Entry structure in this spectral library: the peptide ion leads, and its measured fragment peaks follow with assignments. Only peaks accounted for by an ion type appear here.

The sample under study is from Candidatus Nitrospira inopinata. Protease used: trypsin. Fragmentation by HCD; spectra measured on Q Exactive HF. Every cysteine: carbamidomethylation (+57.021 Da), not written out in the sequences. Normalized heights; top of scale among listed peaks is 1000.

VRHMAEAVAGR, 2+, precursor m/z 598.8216
110.072 ... 307 <imm. H>
112.087 ... 148 <imm. R-NH3>
157.109 ... 55 <y(1)-H2O>
158.093 ... 206 <y(1)-NH3>
175.119 ... 515 <y(1)>
215.115 ... 185 <y(2)-NH3>
232.141 ... 60 <y(2)>
239.151 ... 800 <b(2)-NH3>
256.177 ... 456 <b(2)>
269.108 ... 82 <internal HM>
286.152 ... 175 <y(3)-NH3>
298.162 ... 26 <b(5)++>
303.178 ... 89 <y(3)>
362.683 ... 143 <b(6)++>
365.242 ... 28 <a(3)>
376.210 ... 169 <b(3)-NH3>
385.221 ... 34 <y(4)-NH3>
393.238 ... 34 <b(3)>
398.201 ... 435 <b(7)++>
402.247 ... 57 <y(4)>
447.736 ... 136 <b(8)++>
462.230 ... 61 <y(9)-H2O++>
469.187 ... 26 <internal HMAE>
471.236 ... 549 <y(9)++>
473.284 ... 322 <y(5)>
483.256 ... 86 <b(9)++>
507.251 ... 59 <b(4)-NH3>
524.279 ... 45 <b(4)>
540.774 ... 238 <y(10)-NH3++>
549.285 ... 107 <y(10)++>
578.289 ... 53 <b(5)-NH3>
584.316 ... 35 <y(6)-H2O>
589.816 ... 181 <precursor-H2O++>
590.307 ... 668 <precursor-NH3++>
595.315 ... 50 <b(5)>
602.328 ... 127 <y(6)>
673.364 ... 387 <y(7)>
696.365 ... 50 <a(6)>
707.332 ... 37 <b(6)-NH3>
724.358 ... 257 <b(6)>
778.366 ... 35 <b(7)-NH3>
795.393 ... 224 <b(7)>
804.405 ... 396 <y(8)>
866.470 ... 90 <a(8)>
894.461 ... 208 <b(8)>
924.442 ... 30 <y(9)-NH3>
937.506 ... 58 <a(9)>
941.464 ... 1000 <y(9)>
965.502 ... 115 <b(9)>
994.524 ... 73 <a(10)>
1022.524 ... 210 <b(10)>
ID confidence: 0.99

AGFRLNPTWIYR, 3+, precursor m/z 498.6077
112.087 ... 26 <imm. R-NH3>
120.081 ... 167 <imm. F>
129.066 ... 73 <b(2)>
136.076 ... 73 <imm. Y>
158.092 ... 46 <y(1)-NH3>
159.092 ... 313 <imm. W>
171.113 ... 220 <internal PT-CO>
175.119 ... 333 <y(1)>
181.097 ... 33 <internal PT-H2O>
199.109 ... 37 <internal PT>
272.176 ... 89 <internal WI-CO>
300.171 ... 44 <internal WI>
310.664 ... 56 <y(4)-NH3++>
321.157 ... 174 <y(2)-NH3>
321.672 ... 59 <b(6)-NH3++>
330.186 ... 45 <b(6)++>
338.183 ... 238 <y(2)>
361.199 ... 26 <internal GFR>
378.712 ... 30 <b(7)++>
418.227 ... 51 <y(6)++>
432.235 ... 114 <b(4)>
434.241 ... 29 <y(3)-NH3>
451.267 ... 428 <y(3)>
492.604 ... 36 <precursor-H2O+++>
517.323 ... 30 <a(5)>
531.307 ... 33 <internal FRLN>
545.318 ... 70 <b(5)>
620.319 ... 51 <y(4)-NH3>
631.369 ... 114 <a(6)>
637.347 ... 1000 <y(4)>
642.337 ... 137 <b(6)-NH3>
659.364 ... 808 <b(6)>
674.371 ... 26 <y(10)-H2O++>
674.870 ... 28 <y(10)-NH3++>
683.376 ... 95 <y(10)++>
702.881 ... 88 <y(11)-H2O++>
711.887 ... 134 <y(11)++>
720.385 ... 32 <y(5)-H2O>
738.395 ... 188 <y(5)>
817.437 ... 66 <y(6)-H2O>
829.470 ... 40 <a(8)>
835.449 ... 100 <y(6)>
839.454 ... 70 <b(8)-H2O>
857.466 ... 73 <b(8)>
ID confidence: 0.99

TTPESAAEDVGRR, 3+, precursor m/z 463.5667
102.056 ... 26 <imm. E>
112.088 ... 45 <imm. R-NH3>
129.103 ... 36 <internal VG-CO>
131.082 ... 29 <internal SA-CO>
157.098 ... 182 <internal VG>
159.077 ... 68 <internal SA>
175.108 ... 421 <a(2)>
175.120 ... 214 <y(1)>
181.098 ... 16 <internal TP-H2O>
199.108 ... 228 <internal TP>
201.088 ... 15 <internal AE>
203.103 ... 219 <b(2)>
227.103 ... 170 <internal PE>
230.114 ... 19 <internal SAA>
244.159 ... 379 <y(4)++>
296.124 ... 26 <internal PES-H2O>
301.673 ... 59 <y(5)++>
314.135 ... 61 <internal PES>
316.114 ... 25 <internal AED>
366.194 ... 22 <y(6)++>
371.216 ... 42 <y(3)-NH3>
385.173 ... 28 <internal PESA>
388.243 ... 22 <y(3)>
396.199 ... 393 <y(11)+++>
401.713 ... 34 <y(7)++>
437.232 ... 98 <y(8)++>
456.209 ... 19 <internal PESAA>
470.284 ... 32 <y(4)-NH3>
471.742 ... 20 <y(9)-H2O++>
480.748 ... 739 <y(9)++>
487.311 ... 153 <y(4)>
536.263 ... 147 <y(10)-H2O++>
545.269 ... 538 <y(10)++>
584.790 ... 66 <y(11)-H2O++>
585.283 ... 27 <y(11)-NH3++>
593.795 ... 1000 <y(11)++>
602.336 ... 31 <y(5)>
644.320 ... 20 <y(12)++>
714.354 ... 28 <y(6)-NH3>
731.383 ... 25 <y(6)>
785.391 ... 37 <y(7)-NH3>
802.416 ... 18 <y(7)>
943.463 ... 53 <y(9)-NH3>
960.486 ... 28 <y(9)>
1072.501 ... 15 <y(10)-NH3>
ID confidence: 0.99

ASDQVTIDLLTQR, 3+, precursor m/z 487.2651
101.072 ... 62 <imm. Q>
131.082 ... 86 <a(2)>
158.093 ... 38 <y(1)-NH3>
159.077 ... 109 <b(2)>
175.119 ... 342 <y(1)>
183.113 ... 61 <internal VT-H2O>
187.144 ... 175 <internal TI-CO>
200.140 ... 34 <internal QV-CO>
201.124 ... 234 <internal VT>
203.066 ... 35 <internal SD>
215.140 ... 83 <internal TI>
228.135 ... 50 <internal QV>
229.119 ... 141 <internal ID>
230.113 ... 62 <internal TQ>
244.093 ... 227 <internal DQ>
250.153 ... 30 <y(4)-H2O++>
256.094 ... 46 <b(3)-H2O>
274.104 ... 42 <b(3)>
286.152 ... 88 <y(2)-NH3>
303.178 ... 153 <y(2)>
312.156 ... 41 <internal TID-H2O>
313.115 ... 28 <internal SDQ-H2O>
330.167 ... 103 <internal TID>
331.125 ... 108 <internal SDQ>
342.204 ... 27 <internal IDL>
343.160 ... 34 <internal DQV>
374.168 ... 29 <a(4)>
384.152 ... 32 <b(4)-H2O>
386.216 ... 26 <y(3)-H2O>
387.200 ... 68 <y(3)-NH3>
402.163 ... 179 <b(4)>
404.226 ... 1000 <y(3)>
429.234 ... 28 <internal VTID>
430.195 ... 42 <internal SDQV>
444.209 ... 30 <internal DQVT>
473.237 ... 76 <a(5)>
483.221 ... 45 <b(5)-H2O>
484.203 ... 44 <b(5)-NH3>
499.299 ... 96 <y(4)-H2O>
500.282 ... 38 <y(4)-NH3>
501.232 ... 161 <b(5)>
517.310 ... 743 <y(4)>
584.269 ... 154 <b(6)-H2O>
602.279 ... 99 <b(6)>
612.384 ... 51 <y(5)-H2O>
630.395 ... 374 <y(5)>
697.352 ... 58 <b(7)-H2O>
715.360 ... 32 <b(7)>
727.409 ... 80 <y(6)-H2O>
745.421 ... 476 <y(6)>
812.381 ... 31 <b(8)-H2O>
830.391 ... 61 <b(8)>
858.506 ... 91 <y(7)>
941.547 ... 28 <y(8)-H2O>
959.555 ... 63 <y(8)>
ID confidence: 0.99